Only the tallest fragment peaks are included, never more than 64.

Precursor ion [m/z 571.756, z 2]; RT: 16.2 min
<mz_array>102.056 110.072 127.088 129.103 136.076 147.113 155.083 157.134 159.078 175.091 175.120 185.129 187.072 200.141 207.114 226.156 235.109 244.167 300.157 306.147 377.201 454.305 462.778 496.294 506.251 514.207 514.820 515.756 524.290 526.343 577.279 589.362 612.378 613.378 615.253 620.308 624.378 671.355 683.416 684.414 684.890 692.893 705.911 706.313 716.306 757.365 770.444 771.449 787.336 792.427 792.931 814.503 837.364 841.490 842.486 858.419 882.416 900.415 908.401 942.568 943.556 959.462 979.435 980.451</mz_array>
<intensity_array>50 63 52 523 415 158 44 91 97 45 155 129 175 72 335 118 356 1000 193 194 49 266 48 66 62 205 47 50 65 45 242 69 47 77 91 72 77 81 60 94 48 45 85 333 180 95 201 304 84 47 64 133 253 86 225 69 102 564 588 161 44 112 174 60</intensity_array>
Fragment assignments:
| m/z | ion |
|---|---|
| 102.056 | E immonium |
| 136.076 | Y immonium |
| 175.120 | y1 |
| 207.114 | a2 |
| 235.109 | b2 |
| 306.147 | b3 |
| 377.201 | y3 |
| 577.279 | y5 |
| 837.364 | y7 |
| 908.401 | y8 |
| 979.435 | y9 |
Sequences that fit:
1. YAAMEAEMAR [very high]
PTMs: none | Elemental formula: C47H75N13O16S2 | Calculated monoisotopic mass: 1141.4896 Da | Matched intensity: 28% | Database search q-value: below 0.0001 | Source protein: Formiminotransferase-cyclodeaminase protein (DEACI_0866, A0A8S0WLW6) | Position in protein: 51-60 | Protein's organism: Acididesulfobacillus acetoxydans | Neutral mass: 1141.497 Da | Stretches of unproven order: M4-E5, A6-E7, M8-A9
Likely co-fragmented peptide: DALASASAPPIK (2+), giving y1 147.113, b2 187.072, b3 300.157, y4 454.305, y6 612.378, y7 683.416, y8 770.444

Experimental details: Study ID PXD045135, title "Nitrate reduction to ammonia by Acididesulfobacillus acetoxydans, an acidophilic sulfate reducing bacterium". The sample derives from Acididesulfobacillus acetoxydans. Enzyme used for proteolysis: trypsin. Note that the data were acquired on Orbitrap Exploris 480 with HCD fragmentation.